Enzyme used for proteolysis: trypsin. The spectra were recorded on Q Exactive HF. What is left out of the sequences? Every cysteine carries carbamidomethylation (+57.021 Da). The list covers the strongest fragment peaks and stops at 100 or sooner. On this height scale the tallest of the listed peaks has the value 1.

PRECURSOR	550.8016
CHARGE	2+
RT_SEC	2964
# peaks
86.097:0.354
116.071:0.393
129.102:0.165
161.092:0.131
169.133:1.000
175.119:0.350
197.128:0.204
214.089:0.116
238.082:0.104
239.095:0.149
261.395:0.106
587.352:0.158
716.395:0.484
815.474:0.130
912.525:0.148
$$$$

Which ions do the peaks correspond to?
imm L/I = 86.10, a2 = 161.09, internal-PV-CO = 169.13, y1 = 175.12, internal-PV = 197.13, y5 = 587.35, y6 = 716.40

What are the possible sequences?
STPVEAVIER [near certain]

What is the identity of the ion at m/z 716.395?
At m/z 716.395 the ion is y6, which denotes the last 6 residues (EAVIER), charge 1+.

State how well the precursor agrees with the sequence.
Using the theoretical m/z of 550.8009, one obtains an error of +1.2 ppm.

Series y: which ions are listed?
y1, y5 and y6.